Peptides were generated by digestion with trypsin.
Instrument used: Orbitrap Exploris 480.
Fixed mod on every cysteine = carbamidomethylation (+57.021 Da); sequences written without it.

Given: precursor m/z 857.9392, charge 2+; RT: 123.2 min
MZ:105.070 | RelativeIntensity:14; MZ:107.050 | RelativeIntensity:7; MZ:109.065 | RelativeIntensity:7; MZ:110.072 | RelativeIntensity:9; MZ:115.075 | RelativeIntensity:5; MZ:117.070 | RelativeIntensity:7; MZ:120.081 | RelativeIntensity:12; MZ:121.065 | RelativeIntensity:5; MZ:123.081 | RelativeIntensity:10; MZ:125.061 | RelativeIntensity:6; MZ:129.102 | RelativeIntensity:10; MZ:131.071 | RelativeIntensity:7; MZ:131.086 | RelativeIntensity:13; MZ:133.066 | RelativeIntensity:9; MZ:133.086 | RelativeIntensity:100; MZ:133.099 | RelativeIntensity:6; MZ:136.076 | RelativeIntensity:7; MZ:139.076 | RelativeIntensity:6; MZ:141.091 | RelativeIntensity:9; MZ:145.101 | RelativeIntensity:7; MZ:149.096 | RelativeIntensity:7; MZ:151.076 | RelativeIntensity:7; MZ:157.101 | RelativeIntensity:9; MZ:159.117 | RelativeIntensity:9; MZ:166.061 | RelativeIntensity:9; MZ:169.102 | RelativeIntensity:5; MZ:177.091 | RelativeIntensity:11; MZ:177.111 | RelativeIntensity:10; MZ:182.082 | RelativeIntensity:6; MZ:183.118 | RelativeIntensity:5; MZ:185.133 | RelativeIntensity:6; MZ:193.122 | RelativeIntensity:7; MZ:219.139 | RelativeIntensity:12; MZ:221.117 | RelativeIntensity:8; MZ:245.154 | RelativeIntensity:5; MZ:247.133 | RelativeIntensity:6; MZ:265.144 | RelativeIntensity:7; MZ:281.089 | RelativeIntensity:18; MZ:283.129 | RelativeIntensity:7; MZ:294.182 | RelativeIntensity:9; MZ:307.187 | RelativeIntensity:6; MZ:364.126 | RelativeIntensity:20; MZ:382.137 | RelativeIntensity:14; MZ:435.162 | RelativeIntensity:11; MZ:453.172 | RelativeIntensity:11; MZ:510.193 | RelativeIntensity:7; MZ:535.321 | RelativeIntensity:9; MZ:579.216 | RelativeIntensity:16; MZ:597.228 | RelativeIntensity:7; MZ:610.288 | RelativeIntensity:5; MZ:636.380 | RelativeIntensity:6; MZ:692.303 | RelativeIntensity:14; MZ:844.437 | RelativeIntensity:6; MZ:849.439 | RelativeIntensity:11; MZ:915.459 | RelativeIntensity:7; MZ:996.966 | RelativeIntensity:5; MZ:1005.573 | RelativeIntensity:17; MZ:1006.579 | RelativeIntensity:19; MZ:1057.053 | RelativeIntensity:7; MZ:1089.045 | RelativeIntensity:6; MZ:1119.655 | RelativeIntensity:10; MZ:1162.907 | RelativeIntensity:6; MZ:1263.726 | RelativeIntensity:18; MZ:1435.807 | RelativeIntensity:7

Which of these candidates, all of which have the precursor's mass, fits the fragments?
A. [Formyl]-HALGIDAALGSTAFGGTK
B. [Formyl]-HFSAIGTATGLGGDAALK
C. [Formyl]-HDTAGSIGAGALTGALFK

C - [Formyl]-HDTAGSIGAGALTGALFK. Matched ions (b and y): 1 for A, 1 for B and 10 for C.

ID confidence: high, 90%
Ions assigned: 364.126 -> b3-H2O; 1006.579 -> y11+i; 281.089 -> b2; 1005.573 -> y11; 579.216 -> b6-H2O; 692.303 -> b7-H2O; 382.137 -> b3; 120.081 -> imm F; 453.172 -> b4; 849.439 -> p-NH3²⁺; 435.162 -> b4-H2O; 129.102 -> y1-H2O; 110.072 -> imm H; 166.061 -> b1; 294.182 -> y2; 535.321 -> y5; 510.193 -> b5; 597.228 -> b6; 636.380 -> y6; 610.288 -> b14-H2O²⁺